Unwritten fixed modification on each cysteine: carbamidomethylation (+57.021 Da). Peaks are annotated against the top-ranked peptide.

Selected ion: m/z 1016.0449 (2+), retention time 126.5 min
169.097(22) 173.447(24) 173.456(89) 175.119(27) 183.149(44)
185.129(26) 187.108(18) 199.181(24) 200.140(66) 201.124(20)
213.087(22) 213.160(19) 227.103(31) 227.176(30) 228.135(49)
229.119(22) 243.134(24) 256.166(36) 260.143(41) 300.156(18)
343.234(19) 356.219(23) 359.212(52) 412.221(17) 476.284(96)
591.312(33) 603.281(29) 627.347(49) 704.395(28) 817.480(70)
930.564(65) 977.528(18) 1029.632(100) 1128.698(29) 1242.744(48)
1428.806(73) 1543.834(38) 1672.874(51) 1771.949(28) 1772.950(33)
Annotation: y(1)+ = 175.12; y(4)+ = 476.28; y(5)+ = 591.31; y(6)+ = 704.40; y(7)+ = 817.48; y(8)+ = 930.56; y(9)+ = 1029.63; y(10)+ = 1128.70; y(11)+ = 1242.74; y(13)+ = 1428.81; y(14)+ = 1543.83; y(15)+ = 1672.87; y(16)+ = 1771.95; b(2)+ = 260.14; b(3)+ = 359.21; b(5)+ = 603.28; internal IL-CO = 199.18; internal SL = 201.12; internal VI = 213.16; internal IL = 227.18; internal VE = 229.12; y(16)+ M+1 = 1772.95
Best candidate: MKVEDGENVVILLDSLTR
Probability: 99%
Other possibilities: none
Modified residues: none
Elemental formula: C87H151N23O30S
Intensity explained: 62%
Cleavages seen: 13 of 17
Protein: Transcription termination factor Rho (rho, Q8RG42)
Location: 242-259
Taxon: Fusobacterium nucleatum
Neutral mass: 2030.075 Da
Residues the ladder does not order: M1-K2, G6-E7, S15-T17

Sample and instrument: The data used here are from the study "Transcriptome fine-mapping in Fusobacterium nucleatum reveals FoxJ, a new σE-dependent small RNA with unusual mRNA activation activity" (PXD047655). This one is from Fusobacterium nucleatum subsp. nucleatum ATCC 23726. Sample conditions: strain: ATCC 23726; material: cells; genome: NZ_CP028109.1. Digested with trypsin. Precursors were fragmented using HCD; instrument: Orbitrap Fusion.